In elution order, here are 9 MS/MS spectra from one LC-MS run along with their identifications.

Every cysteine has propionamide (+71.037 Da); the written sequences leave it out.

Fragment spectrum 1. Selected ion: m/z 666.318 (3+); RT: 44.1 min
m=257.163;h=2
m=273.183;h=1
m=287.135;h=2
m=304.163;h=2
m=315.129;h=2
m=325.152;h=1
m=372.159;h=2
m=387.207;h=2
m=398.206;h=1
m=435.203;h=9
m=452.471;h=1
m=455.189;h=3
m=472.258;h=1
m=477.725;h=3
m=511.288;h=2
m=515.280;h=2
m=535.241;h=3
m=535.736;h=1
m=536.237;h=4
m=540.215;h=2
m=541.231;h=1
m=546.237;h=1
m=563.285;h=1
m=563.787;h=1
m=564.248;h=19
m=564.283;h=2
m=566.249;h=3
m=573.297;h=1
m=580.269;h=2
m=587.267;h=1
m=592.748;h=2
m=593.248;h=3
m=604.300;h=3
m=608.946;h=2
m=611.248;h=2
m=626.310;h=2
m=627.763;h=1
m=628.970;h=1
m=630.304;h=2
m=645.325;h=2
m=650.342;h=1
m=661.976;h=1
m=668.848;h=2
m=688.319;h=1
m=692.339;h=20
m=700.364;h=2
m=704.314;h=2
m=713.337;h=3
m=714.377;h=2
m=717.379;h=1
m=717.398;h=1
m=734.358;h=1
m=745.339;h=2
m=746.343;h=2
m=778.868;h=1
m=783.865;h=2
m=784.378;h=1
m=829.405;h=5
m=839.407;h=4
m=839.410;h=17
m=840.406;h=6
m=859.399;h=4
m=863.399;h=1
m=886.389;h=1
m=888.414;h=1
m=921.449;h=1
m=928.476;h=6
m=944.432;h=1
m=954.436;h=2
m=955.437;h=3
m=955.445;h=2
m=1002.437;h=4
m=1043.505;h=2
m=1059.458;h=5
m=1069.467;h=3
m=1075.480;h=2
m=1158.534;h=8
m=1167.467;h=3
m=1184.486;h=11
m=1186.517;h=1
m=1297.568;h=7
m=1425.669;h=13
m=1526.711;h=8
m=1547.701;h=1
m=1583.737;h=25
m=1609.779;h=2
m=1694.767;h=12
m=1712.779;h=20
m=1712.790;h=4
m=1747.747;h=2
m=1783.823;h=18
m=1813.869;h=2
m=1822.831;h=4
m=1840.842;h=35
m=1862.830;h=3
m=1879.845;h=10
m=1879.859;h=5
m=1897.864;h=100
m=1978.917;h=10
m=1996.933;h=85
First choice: VGGAEGTKLDDDFKEMER [0.99]
PTMs: none
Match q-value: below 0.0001
Organism: Homo sapiens
Precursor neutral mass: 1995.932 Da
Order not fixed by the main ion series: none
Peak assignments: 1897.864 y17 | 1996.933 prec | 1840.842 y16 | 1583.737 y13 | 1712.779 y14 | 692.339 y5 | 564.248 y4 | 1783.823 y15 | 1425.669 y11 | 1694.767 y14-H2O | 1184.486 y9 | 1879.845 y17-H2O | 435.203 y3 | 1526.711 y12 | 1158.534 b12 | 1297.568 y10 | 928.476 b10 | 1822.831 b17 | 839.407 y6 | 713.337 y11++ | 1069.467 y8 | 477.725 y7++ | 535.241 y8++ | 593.248 y9++ M+1 | 1167.467 y9-NH3 | 1043.505 b11 | 592.748 y9++ | 783.865 y13-NH3++ | 315.129 int(GGAE) | 287.135 y2-NH3 | 700.364 b8 | 304.163 y2 | 954.436 y7 | 546.237 y4-H2O

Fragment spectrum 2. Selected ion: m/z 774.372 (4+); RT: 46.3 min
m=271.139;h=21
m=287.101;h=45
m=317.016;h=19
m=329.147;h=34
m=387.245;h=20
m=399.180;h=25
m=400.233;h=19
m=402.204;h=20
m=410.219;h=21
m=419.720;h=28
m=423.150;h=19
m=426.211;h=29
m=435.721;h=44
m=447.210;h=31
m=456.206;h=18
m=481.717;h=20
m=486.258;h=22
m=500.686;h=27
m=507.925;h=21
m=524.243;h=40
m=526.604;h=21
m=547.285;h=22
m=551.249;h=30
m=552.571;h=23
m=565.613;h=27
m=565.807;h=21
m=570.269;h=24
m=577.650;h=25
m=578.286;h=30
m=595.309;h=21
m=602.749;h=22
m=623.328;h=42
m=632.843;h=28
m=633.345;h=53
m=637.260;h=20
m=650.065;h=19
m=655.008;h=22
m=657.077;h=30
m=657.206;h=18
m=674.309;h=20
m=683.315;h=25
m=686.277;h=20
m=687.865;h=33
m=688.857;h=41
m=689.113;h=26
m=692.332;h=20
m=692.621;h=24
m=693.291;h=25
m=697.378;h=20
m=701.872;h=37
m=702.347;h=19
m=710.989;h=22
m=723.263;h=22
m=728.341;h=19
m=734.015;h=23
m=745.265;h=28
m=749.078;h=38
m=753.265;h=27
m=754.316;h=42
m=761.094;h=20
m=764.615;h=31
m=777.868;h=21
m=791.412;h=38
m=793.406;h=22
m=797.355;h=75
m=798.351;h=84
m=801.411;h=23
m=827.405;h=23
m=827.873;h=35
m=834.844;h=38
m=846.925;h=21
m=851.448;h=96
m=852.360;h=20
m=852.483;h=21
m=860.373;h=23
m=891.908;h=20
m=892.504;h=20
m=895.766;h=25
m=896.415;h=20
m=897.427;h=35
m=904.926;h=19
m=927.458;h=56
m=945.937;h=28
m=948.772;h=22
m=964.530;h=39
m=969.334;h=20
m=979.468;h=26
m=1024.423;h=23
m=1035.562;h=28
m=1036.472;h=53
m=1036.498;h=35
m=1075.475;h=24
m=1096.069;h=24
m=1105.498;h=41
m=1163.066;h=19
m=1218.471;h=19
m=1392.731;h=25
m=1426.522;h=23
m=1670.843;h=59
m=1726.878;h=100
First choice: ADSHLVCVQNDDGNYQTQAISIHNQPR [0.90]
PTMs: only the fixed ones
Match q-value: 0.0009
Organism: Homo sapiens
Precursor neutral mass: 3093.459 Da
Order not fixed by the main ion series: A1-L5, V6-C7, Q9-D12, G13-Y15, T17-Q18, S21-N24, Q25-R27
Peak assignments: 1726.878 y15 | 851.448 y7 | 797.355 b7 | 524.243 b5 | 964.530 y8 | 687.865 y12-H2O++ | 1035.562 y9 | 632.843 y11++ | 399.180 b7++ | 1392.731 y12 | 896.415 b8 | 400.233 y3

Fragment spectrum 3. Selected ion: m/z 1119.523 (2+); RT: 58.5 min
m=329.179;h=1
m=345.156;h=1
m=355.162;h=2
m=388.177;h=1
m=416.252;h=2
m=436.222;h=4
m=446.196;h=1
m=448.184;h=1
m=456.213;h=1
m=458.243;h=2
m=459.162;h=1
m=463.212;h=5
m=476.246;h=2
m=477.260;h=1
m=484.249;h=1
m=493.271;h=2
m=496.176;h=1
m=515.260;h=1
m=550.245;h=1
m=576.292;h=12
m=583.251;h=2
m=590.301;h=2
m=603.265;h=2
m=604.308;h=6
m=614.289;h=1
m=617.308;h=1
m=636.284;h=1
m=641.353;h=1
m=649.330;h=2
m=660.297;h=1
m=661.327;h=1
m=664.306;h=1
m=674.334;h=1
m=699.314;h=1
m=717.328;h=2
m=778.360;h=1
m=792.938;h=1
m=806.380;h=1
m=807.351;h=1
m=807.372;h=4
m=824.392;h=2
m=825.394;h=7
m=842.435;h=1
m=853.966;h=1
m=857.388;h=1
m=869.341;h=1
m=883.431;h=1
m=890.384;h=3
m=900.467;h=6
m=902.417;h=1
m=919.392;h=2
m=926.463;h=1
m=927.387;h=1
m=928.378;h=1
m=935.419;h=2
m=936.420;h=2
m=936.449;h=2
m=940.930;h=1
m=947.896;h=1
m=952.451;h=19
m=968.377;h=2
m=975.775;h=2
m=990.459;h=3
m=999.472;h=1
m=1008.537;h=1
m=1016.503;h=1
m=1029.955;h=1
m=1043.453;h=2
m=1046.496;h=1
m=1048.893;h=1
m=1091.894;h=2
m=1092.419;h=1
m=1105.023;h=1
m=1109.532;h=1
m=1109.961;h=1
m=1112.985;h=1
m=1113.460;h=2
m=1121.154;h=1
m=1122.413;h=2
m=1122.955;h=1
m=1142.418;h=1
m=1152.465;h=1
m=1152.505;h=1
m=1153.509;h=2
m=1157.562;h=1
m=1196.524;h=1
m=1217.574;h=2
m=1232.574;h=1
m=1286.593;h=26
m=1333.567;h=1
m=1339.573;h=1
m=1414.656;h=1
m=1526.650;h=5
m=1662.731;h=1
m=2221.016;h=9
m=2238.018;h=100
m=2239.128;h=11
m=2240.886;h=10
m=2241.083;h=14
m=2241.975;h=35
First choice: FSQLQGYQPCDPQVICNR [0.90]
PTMs: only the fixed ones
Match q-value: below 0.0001
Organism: Homo sapiens
Precursor neutral mass: 2237.031 Da
Order not fixed by the main ion series: F1-L4, P9-D11, P12-V14, C16-R18
Peak assignments: 1286.593 y10 | 952.451 b8 | 576.292 y4 | 604.308 b5 | 900.467 y7 | 463.212 y3 | 807.372 b7-NH3 | 936.420 b8-NH3 M+1 | 824.392 b7 | 935.419 b8-NH3 | 476.246 b4 | 458.243 b4-H2O | 1414.656 y11 | 515.260 int(QVIC) | 661.327 b6 | 329.179 int(SQL) | 806.380 b7-H2O | 345.156 b3-H2O | 699.314 y11-NH3++

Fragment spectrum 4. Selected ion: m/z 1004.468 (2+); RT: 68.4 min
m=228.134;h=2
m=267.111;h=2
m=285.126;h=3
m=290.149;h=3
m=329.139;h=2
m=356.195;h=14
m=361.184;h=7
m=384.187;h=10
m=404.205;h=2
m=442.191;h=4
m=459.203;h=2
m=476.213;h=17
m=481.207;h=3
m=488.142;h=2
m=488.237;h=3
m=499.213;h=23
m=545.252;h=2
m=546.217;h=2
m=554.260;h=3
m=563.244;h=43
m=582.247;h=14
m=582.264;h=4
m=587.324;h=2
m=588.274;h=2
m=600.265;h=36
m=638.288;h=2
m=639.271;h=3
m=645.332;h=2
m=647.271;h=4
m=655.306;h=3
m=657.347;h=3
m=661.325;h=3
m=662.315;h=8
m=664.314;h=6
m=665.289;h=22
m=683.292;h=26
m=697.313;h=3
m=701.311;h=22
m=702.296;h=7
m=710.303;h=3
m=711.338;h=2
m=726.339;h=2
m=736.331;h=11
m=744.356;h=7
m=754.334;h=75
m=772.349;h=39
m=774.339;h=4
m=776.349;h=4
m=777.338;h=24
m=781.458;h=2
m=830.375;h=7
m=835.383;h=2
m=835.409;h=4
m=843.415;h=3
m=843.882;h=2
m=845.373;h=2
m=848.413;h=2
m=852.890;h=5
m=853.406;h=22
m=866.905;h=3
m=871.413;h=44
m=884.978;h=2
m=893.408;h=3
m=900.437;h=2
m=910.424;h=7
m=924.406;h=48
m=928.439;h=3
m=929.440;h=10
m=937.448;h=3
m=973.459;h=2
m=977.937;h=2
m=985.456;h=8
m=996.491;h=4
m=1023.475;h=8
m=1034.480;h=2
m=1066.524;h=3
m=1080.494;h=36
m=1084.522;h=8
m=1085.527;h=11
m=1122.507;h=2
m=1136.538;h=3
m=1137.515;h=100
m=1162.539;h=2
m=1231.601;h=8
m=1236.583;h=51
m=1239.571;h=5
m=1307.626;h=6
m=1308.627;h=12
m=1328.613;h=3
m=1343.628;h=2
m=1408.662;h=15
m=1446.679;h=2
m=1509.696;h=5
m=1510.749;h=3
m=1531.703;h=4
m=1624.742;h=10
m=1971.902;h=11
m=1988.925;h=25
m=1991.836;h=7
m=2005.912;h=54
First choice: AIEEEEARM[+15.9949]REEESQR [0.85]
PTMs: oxidation on M9
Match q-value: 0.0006
Organism: Homo sapiens
Precursor neutral mass: 2006.921 Da
Order not fixed by the main ion series: A1-E6, M9-R10, E11-R16
Peak assignments: 754.334 b7-H2O | 1236.583 y9 | 772.349 b7 | 1080.494 y8 | 683.292 b6-H2O | 777.338 y6 | 701.311 b6 | 736.331 b12-H2O++ | 1231.601 b10 | 910.424 b8-H2O | 1307.626 y10 | 774.339 y12-H2O++ | 928.439 b8 | 554.260 b5-H2O | 1343.628 b11-NH3

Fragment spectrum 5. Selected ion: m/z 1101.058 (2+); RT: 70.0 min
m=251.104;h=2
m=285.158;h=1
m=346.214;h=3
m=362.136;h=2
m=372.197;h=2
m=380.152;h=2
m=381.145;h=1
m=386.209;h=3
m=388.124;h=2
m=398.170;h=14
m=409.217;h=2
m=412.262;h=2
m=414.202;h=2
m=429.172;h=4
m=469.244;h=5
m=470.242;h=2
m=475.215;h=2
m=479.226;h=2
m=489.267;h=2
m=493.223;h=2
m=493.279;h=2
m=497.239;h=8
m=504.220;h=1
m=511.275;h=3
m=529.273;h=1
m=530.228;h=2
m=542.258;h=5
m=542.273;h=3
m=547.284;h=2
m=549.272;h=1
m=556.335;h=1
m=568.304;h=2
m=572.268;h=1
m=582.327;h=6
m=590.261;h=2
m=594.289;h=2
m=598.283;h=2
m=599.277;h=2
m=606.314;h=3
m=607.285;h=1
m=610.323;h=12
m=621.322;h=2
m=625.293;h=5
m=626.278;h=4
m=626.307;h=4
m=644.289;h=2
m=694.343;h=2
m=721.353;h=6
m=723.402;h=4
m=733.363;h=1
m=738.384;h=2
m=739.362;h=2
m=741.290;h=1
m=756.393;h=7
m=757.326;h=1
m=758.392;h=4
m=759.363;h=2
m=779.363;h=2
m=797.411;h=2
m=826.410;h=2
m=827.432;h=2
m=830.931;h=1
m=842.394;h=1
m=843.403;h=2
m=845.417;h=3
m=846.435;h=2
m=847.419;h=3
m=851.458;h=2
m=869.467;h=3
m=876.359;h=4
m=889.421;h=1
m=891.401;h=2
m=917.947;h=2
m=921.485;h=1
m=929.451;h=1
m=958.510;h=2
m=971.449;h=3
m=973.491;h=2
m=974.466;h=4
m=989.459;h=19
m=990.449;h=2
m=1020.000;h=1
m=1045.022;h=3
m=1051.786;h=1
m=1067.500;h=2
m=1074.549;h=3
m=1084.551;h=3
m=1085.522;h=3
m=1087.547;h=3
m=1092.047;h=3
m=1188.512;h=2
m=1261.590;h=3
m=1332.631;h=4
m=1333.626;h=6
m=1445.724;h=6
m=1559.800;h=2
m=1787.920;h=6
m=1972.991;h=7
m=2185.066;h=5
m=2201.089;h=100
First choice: IDGQQTIIACIESHQFQAK [0.99]
PTMs: only the fixed ones
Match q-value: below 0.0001
Organism: Homo sapiens
Precursor neutral mass: 2200.101 Da
Order not fixed by the main ion series: I1-D2, G3-Q4, T6-I7, H14-Q15, Q17-K19
Peak assignments: 2201.089 prec | 1972.991 y17 | 756.393 b7 | 1333.626 y11 M+1 | 1445.724 y12 | 1787.920 y15 | 542.258 b5 | 625.293 b6-H2O | 1332.631 y11 | 758.392 y6 | 974.466 y8 | 429.172 int(DGQQ) | 626.278 b6-NH3 | 1092.047 prec-H2O++ | 869.467 b8 | 1261.590 y10 | 845.417 y7 | 1087.547 y9 | 346.214 y3 | 851.458 b8-H2O | 739.362 b7-NH3 | 493.279 y4 | 738.384 b7-H2O | 414.202 b4 | 827.432 y7-H2O

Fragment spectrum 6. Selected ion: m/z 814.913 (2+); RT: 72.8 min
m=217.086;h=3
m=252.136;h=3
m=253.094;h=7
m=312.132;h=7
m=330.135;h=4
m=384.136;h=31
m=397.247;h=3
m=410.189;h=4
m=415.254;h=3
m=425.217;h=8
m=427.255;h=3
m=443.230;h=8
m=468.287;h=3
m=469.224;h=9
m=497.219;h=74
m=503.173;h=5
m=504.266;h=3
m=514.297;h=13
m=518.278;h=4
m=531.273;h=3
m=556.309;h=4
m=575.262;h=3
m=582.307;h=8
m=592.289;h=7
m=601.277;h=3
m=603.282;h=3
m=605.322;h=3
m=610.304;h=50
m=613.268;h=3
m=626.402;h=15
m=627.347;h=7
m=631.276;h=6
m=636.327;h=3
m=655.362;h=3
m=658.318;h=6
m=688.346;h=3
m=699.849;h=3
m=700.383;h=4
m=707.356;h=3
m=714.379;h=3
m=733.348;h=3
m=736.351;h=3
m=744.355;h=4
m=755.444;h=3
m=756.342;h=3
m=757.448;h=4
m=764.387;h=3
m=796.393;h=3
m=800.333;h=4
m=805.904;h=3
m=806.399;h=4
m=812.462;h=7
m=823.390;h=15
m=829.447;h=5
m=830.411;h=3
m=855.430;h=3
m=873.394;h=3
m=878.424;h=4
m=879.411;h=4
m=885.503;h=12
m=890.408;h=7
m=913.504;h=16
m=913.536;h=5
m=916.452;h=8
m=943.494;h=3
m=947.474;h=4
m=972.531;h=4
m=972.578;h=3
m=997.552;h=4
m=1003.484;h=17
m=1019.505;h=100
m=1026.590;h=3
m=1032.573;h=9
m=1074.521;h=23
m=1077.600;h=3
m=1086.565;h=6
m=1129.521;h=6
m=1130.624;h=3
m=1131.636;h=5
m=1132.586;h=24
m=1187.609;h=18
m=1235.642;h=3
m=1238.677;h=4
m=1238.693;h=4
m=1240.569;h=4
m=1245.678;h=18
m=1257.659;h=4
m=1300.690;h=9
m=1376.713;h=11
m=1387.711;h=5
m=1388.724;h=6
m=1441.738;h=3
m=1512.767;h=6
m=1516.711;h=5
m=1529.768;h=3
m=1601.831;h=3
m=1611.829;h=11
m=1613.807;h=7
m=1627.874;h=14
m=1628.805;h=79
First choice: DHMLIPVSMSELEK [0.99]
PTMs: none
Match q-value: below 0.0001
Organism: Homo sapiens
Precursor neutral mass: 1627.811 Da
Order not fixed by the main ion series: D1-H2, L12-K14
Peak assignments: 1019.505 y9 | 1628.805 prec | 497.219 b4 | 610.304 b5 | 384.136 b3 | 1132.586 y10 | 1245.678 y11 | 823.390 y7 | 1376.713 y12 | 469.224 a4 | 582.307 a5 | 592.289 b5-H2O | 253.094 b2 | 631.276 int(PVSMSE) | 518.278 y4 | 1240.569 b11 | 806.399 prec-NH3++ | 605.322 y5 | 805.904 prec-H2O++ | 397.247 int(IPVS) | 707.356 b6 | 736.351 y6
Likely also present: NQSLLASSEWPELR (2+), giving 514.297 y4 | 556.309 b5 | 627.347 b6 | 700.383 y5 | 714.379 b7 | 916.452 y7 | 1003.484 y8 | 1074.521 y9 | 1187.609 y10 | 1300.690 y11

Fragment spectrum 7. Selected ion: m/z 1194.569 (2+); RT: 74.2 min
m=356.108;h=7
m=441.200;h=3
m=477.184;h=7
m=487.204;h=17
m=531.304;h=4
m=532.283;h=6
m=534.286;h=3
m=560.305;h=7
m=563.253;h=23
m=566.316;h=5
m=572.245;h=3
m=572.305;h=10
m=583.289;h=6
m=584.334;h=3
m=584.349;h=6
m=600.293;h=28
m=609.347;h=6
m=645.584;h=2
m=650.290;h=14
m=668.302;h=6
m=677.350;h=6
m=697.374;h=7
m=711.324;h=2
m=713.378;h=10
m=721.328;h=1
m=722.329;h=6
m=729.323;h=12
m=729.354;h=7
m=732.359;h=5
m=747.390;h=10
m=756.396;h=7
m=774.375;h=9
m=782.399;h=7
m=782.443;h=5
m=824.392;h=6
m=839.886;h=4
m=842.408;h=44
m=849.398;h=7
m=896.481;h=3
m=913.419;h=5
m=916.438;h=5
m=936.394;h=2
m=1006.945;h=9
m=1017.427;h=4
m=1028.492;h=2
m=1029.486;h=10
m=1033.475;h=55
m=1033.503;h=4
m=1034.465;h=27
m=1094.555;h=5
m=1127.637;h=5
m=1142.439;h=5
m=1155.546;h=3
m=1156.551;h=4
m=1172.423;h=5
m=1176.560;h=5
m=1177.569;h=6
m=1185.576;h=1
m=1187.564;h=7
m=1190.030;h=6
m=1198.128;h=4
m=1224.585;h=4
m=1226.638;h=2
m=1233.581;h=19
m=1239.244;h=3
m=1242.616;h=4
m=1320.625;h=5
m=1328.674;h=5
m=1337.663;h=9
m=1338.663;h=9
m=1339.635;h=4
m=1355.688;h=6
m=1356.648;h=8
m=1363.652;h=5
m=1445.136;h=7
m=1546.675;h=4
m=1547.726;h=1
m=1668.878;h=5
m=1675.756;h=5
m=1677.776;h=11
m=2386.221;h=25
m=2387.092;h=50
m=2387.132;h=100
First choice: EEDIILEGQQSLPSQASDWSR [0.99]
PTMs: none
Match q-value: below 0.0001
Organism: Homo sapiens
Precursor neutral mass: 2387.123 Da
Order not fixed by the main ion series: E1-I4, G8-Q10, S11-L12, P13-S14, D18-R21
Peak assignments: 1033.475 y9 | 842.408 b7 | 600.293 b5 | 563.253 y4 | 1233.581 y11 | 487.204 b4 | 650.290 y5 | 713.378 b6 | 1338.663 b12-NH3 | 1337.663 b12-H2O | 849.398 y7 | 356.108 b3-H2O | 1355.688 b12 | 824.392 b7-H2O | 1675.756 y15 | 1156.551 b10 M+1 | 1224.585 b11-H2O | 1155.546 b10 | 721.328 y6 | 1185.576 prec-H2O++

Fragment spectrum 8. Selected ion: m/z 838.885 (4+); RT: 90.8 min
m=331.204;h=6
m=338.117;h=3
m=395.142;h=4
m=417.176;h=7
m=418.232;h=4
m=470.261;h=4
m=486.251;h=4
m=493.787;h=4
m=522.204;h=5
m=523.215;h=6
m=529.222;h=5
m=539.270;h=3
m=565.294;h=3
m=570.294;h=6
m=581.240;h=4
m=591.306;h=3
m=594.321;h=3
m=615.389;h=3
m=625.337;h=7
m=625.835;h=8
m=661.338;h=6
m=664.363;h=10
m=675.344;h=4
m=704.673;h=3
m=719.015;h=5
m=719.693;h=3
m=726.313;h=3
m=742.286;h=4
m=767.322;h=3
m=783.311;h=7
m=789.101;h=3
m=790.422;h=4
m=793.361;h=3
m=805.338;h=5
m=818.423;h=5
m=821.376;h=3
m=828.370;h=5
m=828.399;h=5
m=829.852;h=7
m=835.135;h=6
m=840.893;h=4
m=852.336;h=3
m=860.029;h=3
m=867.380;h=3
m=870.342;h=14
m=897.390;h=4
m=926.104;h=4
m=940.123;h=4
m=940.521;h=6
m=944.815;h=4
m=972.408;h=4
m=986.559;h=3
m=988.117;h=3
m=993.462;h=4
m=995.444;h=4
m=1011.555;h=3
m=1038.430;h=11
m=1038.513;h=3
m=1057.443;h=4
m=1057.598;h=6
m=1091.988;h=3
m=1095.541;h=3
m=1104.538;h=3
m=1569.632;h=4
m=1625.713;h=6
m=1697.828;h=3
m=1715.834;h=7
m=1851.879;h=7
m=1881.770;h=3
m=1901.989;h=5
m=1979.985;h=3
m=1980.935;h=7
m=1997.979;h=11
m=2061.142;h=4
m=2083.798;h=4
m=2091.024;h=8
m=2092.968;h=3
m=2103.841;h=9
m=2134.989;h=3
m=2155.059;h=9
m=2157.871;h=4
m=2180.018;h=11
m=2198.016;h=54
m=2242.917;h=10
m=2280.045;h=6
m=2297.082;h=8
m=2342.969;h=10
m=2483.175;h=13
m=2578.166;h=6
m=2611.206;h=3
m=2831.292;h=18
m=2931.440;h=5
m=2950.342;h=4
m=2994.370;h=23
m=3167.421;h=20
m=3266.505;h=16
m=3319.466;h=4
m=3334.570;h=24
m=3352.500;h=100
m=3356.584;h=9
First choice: SPCYGYQWVSEEHEEAHHTAYLVFSPSK [0.99]
PTMs: only the fixed ones
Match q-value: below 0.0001
Organism: Homo sapiens
Precursor neutral mass: 3351.511 Da
Order not fixed by the main ion series: S1-C3, G5-Y6, S10-H13, E14-H17, H18-T19, Y21-L22, P26-K28
Peak assignments: 3352.500 prec | 2198.016 y19 | 2994.370 y25 | 2831.292 y24 | 870.342 b7 | 2483.175 y21 | 2180.018 y19-H2O | 1038.430 b8-H2O | 664.363 y6 | 2103.841 b17 | 2297.082 y20 | 625.835 y11++ M+1 | 783.311 int(PCYGYQ) | 625.337 y11++ | 1715.834 y15 | 2280.045 y20-NH3 | 331.204 y3 | 940.521 y8 | 522.204 b4 | 828.399 y21+++ | 418.232 y4 | 742.286 b6 | 1697.828 y15-H2O | 565.294 y5 | 2092.968 y18-H2O | 1011.555 y9 | 852.336 b7-H2O | 2611.206 y22

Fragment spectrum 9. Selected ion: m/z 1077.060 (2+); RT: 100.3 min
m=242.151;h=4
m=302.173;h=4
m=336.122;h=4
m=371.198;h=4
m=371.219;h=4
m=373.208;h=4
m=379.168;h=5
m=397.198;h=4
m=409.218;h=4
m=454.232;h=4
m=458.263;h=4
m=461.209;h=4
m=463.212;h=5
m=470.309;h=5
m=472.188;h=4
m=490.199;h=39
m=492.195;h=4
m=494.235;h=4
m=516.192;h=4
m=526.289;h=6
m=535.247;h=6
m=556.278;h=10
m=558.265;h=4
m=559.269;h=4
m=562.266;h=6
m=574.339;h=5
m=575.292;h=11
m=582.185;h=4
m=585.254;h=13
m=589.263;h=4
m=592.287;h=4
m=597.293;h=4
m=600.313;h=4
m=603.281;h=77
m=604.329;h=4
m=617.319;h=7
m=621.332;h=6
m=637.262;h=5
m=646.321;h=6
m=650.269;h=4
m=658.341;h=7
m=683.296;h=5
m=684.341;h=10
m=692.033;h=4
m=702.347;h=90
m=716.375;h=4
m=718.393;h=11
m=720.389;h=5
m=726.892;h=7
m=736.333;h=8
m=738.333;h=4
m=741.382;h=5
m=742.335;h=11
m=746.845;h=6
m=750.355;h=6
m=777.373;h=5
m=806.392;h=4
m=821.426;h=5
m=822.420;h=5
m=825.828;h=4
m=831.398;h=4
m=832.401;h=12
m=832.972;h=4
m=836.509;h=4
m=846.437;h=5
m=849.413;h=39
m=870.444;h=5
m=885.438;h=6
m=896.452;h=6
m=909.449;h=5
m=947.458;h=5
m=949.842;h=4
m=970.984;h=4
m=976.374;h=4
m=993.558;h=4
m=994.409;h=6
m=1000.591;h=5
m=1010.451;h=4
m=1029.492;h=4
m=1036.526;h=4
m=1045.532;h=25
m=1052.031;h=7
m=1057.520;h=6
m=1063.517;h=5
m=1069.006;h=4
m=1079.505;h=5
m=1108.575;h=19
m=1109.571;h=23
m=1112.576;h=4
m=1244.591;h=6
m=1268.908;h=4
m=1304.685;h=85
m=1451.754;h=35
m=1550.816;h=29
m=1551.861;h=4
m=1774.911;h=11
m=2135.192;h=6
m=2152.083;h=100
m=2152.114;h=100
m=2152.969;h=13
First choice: TMEQIVFPVPSICEFLTK [0.90]
PTMs: only the fixed ones
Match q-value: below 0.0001
Organism: Homo sapiens
Precursor neutral mass: 2152.105 Da
Order not fixed by the main ion series: T1-Q4, P10-K18
Peak assignments: 702.347 b6 | 1304.685 y11 | 603.281 b5 | 490.199 b4 | 849.413 b7 | 1451.754 y12 | 1550.816 y13 | 1045.532 b9 | 1109.571 y9 M+1 | 1108.575 y9 | 832.401 b7-NH3 | 1774.911 y15-NH3 | 684.341 b6-H2O | 604.329 y10++ | 472.188 b4-H2O | 242.151 int(QI) | 831.398 b7-H2O

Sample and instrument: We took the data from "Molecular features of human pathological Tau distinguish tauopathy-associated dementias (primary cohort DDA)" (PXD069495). Material from Homo sapiens was analysed. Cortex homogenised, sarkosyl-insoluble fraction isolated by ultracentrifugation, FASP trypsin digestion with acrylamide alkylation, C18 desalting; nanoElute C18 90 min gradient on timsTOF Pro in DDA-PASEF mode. Digestion of the proteins employed trypsin. Instrument = timsTOF Pro.